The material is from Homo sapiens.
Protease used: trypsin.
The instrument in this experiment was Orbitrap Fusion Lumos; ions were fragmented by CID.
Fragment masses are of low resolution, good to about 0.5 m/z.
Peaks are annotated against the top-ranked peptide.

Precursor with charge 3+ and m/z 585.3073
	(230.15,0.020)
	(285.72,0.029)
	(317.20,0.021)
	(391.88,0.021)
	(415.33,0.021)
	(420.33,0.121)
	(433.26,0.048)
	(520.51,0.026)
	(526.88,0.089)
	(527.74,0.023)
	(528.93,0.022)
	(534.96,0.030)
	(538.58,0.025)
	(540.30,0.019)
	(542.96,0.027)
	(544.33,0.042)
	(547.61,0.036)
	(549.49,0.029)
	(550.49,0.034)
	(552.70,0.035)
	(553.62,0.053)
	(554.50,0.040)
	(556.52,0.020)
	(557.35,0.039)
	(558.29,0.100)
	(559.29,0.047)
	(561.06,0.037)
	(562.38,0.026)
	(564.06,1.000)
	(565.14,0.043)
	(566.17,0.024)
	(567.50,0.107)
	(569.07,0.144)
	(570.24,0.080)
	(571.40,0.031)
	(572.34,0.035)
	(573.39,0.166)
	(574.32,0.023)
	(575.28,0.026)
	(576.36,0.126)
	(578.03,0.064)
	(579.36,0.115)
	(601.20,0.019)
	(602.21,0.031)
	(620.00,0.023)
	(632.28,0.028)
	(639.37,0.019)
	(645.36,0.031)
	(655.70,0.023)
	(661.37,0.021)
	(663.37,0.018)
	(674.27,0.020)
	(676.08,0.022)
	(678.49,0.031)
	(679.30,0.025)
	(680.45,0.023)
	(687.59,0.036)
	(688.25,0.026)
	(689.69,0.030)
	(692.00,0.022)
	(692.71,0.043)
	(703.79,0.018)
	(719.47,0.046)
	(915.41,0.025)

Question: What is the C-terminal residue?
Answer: Lysine [K].

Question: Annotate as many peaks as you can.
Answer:
433.26,y2 +GK(tmt)
420.33,y6²⁺
558.29,y8²⁺ +M(ox)E
719.47,y11²⁺ +PPQ
317.20,b1 +(tmt)-S
639.37,b4 +PPQ
915.41,b6 +M(ox)E
579.36,precursor-H2O³⁺

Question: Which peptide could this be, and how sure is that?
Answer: (tmt)-SPPQM(ox)EGPDHGK(tmt)
Est. probability: 0.98

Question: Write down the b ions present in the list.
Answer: b1, b4 and b6.